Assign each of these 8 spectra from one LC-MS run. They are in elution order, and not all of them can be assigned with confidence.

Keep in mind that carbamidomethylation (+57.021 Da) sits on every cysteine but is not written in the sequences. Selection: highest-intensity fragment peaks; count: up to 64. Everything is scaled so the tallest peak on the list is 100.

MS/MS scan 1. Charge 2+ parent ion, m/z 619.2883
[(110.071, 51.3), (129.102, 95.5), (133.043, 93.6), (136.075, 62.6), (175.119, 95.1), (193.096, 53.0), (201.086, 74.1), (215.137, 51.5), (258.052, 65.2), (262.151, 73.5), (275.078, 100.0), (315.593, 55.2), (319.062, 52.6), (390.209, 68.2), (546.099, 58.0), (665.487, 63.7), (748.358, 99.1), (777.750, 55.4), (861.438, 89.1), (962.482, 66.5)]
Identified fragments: 175.119 (y1 +R), 390.209 (y3 +TN), 748.358 (y6 +QTE), 861.438 (y7 +L), 962.482 (y8 +T), 275.078 (b2 +CN), 258.052 (b2-NH3), 133.043 (a1), 215.137 (int. TL)
Likeliest peptide: CNTLQTETNR isolated at M+1
ID confidence: 99%
Share of listed intensity explained: 51% | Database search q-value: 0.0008 | Organism: Dictyostelium discoideum

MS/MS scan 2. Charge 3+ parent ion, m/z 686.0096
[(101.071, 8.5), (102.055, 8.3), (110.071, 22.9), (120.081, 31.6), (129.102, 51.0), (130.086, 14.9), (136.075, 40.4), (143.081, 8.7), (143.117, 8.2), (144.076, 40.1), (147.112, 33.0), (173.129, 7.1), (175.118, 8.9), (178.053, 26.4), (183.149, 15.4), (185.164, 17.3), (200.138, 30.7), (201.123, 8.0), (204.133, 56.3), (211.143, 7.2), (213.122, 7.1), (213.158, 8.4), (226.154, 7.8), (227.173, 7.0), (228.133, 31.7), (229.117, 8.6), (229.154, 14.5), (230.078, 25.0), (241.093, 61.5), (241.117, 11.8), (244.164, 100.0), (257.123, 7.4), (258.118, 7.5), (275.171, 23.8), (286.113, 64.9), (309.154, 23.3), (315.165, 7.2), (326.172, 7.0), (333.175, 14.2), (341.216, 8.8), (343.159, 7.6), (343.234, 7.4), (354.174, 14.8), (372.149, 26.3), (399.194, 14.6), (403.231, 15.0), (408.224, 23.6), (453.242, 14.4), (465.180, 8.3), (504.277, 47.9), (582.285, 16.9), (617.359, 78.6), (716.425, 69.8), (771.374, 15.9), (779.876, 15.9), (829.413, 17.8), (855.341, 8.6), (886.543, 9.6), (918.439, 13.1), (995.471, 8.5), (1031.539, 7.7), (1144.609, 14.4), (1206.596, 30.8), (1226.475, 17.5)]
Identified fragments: 147.112 (y1 +K), 204.133 (y2 +G), 275.171 (y3 +A), 403.231 (y4 +Q), 504.277 (y5 +T), 617.359 (y6 +L), 716.425 (y7 +V), 886.543 (y9 +GL), 143.081 (b2 +AA), 257.123 (b3 +N), 372.149 (b4 +D), 582.285 (b6 +PI), 1226.475 (b12), 129.102 (y1-H2O), 130.086 (y1-NH3), 326.172 (int. DPI), 101.071 (Q immonium), 102.055 (E immonium)
Likeliest peptide: AANDPIDENDNGLVLTQAGK isolated at M+1
ID confidence: 85%
Share of listed intensity explained: 36% | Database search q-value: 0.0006

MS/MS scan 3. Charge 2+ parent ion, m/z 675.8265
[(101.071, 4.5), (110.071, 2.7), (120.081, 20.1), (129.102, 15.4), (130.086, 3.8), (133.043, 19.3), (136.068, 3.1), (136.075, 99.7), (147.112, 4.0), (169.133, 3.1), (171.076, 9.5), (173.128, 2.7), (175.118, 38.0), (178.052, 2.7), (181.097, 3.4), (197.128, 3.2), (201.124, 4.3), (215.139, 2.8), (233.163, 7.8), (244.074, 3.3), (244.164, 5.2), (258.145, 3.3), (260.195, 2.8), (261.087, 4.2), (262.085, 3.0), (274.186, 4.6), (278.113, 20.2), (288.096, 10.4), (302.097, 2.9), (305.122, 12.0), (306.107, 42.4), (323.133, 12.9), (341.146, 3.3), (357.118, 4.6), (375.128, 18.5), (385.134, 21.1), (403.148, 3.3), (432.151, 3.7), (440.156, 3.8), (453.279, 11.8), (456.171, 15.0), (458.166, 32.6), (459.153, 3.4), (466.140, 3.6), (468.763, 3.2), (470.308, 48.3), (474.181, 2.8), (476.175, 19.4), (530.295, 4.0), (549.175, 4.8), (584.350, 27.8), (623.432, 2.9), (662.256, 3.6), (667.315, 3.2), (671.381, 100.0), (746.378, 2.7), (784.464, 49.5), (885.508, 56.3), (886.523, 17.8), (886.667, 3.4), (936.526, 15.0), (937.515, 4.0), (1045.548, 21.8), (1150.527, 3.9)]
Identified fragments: 175.118 (y1 +R), 274.186 (y2 +V), 470.308 (y4 +PV), 584.350 (y5 +N), 671.381 (y6 +S), 784.464 (y7 +I), 885.508 (y8 +T), 1045.548 (y9 +C), 306.107 (b2 +(+27.99)-NY), 466.140 (b3 +C), 453.279 (y4-NH3), 288.096 (b2-H2O), 549.175 (b4-H2O), 662.256 (b5-H2O), 278.113 (a2), 667.315 (parent-NH3^2+), 169.133 (int. PV-CO), 173.128 (int. IS-CO), 197.128 (int. PV), 201.124 (int. IS), 215.139 (int. TI), 244.074 (int. CT-H2O), 262.085 (int. CT), 133.043 (C(cam) immonium), 136.075 (Y immonium)
Likeliest peptide: (+27.99)-NYCTISNPVVR
ID confidence: 85%
Error: -1.0 ppm | Share of listed intensity explained: 66% | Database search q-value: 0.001 | Organism: Dictyostelium discoideum

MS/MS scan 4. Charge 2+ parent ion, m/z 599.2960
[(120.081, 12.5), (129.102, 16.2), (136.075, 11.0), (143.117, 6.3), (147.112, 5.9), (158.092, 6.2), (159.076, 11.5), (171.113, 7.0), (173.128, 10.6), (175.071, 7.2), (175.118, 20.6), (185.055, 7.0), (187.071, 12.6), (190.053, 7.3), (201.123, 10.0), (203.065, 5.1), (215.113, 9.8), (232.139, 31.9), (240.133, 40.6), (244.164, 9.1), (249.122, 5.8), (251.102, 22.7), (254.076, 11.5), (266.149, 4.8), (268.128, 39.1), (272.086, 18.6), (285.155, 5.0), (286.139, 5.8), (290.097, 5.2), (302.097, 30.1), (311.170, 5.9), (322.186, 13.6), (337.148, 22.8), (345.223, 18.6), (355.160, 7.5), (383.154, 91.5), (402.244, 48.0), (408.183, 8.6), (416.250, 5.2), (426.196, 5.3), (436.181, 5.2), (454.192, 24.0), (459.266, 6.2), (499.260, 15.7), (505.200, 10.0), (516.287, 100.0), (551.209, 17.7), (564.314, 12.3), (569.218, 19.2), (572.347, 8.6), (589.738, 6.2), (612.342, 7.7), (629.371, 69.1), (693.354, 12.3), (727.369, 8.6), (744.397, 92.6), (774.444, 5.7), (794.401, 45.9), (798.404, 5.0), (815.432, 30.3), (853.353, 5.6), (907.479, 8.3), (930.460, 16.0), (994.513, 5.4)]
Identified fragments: 175.118 (y1 +R), 322.186 (y2 +F), 564.314 (y4 +IE), 693.354 (y5 +E), 794.401 (y6 +T), 907.479 (y7 +I), 994.513 (y8 +S), 203.065 (b2 +DS), 290.097 (b3 +S), 158.092 (y1-NH3), 185.055 (b2-H2O), 272.086 (b3-H2O), 175.071 (a2), 120.081 (F immonium)
Likeliest peptide: DSSITEIEFR isolated at M+1
ID confidence: 99%
Share of listed intensity explained: 16% | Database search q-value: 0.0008 | Organism: Dictyostelium discoideum

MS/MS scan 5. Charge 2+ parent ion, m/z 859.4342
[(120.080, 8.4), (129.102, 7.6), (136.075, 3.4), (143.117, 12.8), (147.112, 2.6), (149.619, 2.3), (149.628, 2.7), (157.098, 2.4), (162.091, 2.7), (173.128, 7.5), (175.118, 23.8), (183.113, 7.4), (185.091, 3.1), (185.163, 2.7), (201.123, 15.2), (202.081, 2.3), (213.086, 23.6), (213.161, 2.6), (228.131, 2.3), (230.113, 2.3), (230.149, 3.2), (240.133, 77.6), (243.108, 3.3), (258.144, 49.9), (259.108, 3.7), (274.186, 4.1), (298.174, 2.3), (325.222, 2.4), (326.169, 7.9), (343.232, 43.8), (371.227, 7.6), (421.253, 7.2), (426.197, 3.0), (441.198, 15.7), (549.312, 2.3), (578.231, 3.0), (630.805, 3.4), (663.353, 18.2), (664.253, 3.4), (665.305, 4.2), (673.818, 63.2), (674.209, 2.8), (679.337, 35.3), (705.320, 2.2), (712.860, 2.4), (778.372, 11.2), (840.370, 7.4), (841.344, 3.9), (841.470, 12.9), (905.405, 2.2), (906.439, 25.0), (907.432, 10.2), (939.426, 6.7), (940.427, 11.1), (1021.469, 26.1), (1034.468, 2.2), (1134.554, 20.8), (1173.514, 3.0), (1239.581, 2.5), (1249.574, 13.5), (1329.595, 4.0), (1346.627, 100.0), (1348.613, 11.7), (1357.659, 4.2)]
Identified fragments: 175.118 (y1 +R), 274.186 (y2 +V), 421.253 (y3 +F), 549.312 (y4 +Q), 663.353 (y5 +N), 906.439 (y7 +QD), 1021.469 (y8 +D), 1134.554 (y9 +L), 1249.574 (y10 +D), 1346.627 (y11 +P), 673.818 (y11^2+), 201.123 (b2 +LS), 258.144 (b3 +G), 371.227 (b4 +L), 1329.595 (y11-NH3), 665.305 (y11-NH3^2+), 183.113 (b2-H2O), 240.133 (b3-H2O), 173.128 (a2), 230.149 (a3), 343.232 (a4), 185.091 (int. PD-CO), 213.086 (int. PD), 243.108 (int. NQ), 326.169 (int. LPD), 441.198 (int. PDLD), 120.080 (F immonium)
Likeliest peptide: LSGLPDLDQDNQFVR isolated at M+1
ID confidence: 99%
Share of listed intensity explained: 74% | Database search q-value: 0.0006 | Organism: Dictyostelium discoideum

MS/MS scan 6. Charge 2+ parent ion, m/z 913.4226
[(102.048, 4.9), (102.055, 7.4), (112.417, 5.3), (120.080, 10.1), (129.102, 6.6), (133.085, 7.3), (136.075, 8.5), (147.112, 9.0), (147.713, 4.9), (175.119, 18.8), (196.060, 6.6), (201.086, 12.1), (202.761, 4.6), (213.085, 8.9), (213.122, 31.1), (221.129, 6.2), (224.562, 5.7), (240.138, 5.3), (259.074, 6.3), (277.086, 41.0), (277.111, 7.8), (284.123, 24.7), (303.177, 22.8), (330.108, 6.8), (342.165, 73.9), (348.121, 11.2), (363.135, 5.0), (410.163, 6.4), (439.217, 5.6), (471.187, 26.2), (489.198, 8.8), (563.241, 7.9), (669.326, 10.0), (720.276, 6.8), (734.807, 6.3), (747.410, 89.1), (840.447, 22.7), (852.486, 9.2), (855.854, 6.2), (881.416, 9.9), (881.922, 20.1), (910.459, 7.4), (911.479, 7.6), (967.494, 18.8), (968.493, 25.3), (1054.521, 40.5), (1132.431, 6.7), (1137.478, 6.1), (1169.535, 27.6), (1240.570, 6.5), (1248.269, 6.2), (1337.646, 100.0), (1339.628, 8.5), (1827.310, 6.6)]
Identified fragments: 175.119 (y1 +R), 303.177 (y3 +GA), 747.410 (y7), 910.459 (y8 +Y), 967.494 (y9 +G), 1054.521 (y10 +S), 1169.535 (y11 +D), 1240.570 (y12 +A), 1337.646 (y13 +P), 669.326 (y13^2+), 213.122 (b2 +(+27.99)-LA), 342.165 (b3 +E), 489.198 (b4 +M(+15.99)), 471.187 (b4-H2O), 881.416 (parent-CH4SO^2+), 201.086 (int. AE), 259.074 (int. EM(+15.99)-H2O), 277.086 (int. EM(+15.99)), 284.123 (int. PAD), 330.108 (int. AEM(+15.99)-H2O), 348.121 (int. AEM(+15.99)), 102.055 (E immonium), 136.075 (Y immonium), 881.922 (parent-CH4SO^2+ M+1)
Likeliest peptide: (+27.99)-LAEM(+15.99)PADSGYPAYLGAR
ID confidence: 75%

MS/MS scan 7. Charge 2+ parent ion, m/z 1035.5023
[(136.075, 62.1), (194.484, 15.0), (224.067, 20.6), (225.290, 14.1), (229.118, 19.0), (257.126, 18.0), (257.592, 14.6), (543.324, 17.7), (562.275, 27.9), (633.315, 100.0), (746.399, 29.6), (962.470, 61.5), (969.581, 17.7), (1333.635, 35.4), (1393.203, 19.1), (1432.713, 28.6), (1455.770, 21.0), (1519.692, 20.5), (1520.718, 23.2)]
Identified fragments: 562.275 (y5), 633.315 (y6 +A), 746.399 (y7 +I), 962.470 (y9 +SE), 1333.635 (y12 +EEL), 1432.713 (y13 +V), 229.118 (b2 +LD), 136.075 (Y immonium)
Likeliest peptide: LDTGYSVEELSEIANDSVK isolated at M+1
ID confidence: 90%
Share of listed intensity explained: 64% | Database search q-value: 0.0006 | Organism: Dictyostelium discoideum

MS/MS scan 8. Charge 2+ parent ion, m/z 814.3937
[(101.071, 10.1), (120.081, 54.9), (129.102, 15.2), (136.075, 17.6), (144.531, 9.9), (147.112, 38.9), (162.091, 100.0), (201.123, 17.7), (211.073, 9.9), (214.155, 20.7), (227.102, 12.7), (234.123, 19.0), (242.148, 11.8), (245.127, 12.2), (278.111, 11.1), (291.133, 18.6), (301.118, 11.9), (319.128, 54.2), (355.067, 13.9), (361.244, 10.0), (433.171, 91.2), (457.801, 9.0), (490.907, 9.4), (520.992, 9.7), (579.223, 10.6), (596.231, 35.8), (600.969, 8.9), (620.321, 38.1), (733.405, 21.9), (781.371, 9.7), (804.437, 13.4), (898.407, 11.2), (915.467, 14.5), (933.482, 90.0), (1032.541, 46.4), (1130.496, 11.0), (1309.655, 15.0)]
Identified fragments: 147.112 (y1 +K), 361.244 (y3 +TI), 620.321 (y6 +GSD), 733.405 (y7 +L), 804.437 (y8 +A), 933.482 (y9 +E), 1032.541 (y10 +V), 1309.655 (y12 +NY), 319.128 (b2 +(+42.01)-FE), 433.171 (b3 +N), 596.231 (b4 +Y), 129.102 (y1-H2O), 915.467 (y9-H2O), 301.118 (b2-H2O), 162.091 (a1), 291.133 (a2), 242.148 (int. ALG), 278.111 (int. NY), 120.081 (F immonium), 136.075 (Y immonium)
Likeliest peptide: (+42.01)-FENYVEALGSDTIK
ID confidence: 85%
Error: -3.0 ppm | Share of listed intensity explained: 78% | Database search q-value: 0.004 | Organism: Dictyostelium discoideum

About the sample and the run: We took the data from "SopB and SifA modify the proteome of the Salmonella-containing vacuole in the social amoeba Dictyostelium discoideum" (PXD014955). Species in the dataset: Dictyostelium discoideum and Salmonella enterica subsp. enterica serovar Typhimurium str. 14028S. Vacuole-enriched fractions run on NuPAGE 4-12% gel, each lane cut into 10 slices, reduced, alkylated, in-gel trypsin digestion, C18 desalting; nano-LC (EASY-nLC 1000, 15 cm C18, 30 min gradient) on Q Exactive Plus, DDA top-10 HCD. The sample: fraction: gel slice 4. The proteins were cleaved with trypsin. Fragmentation by HCD.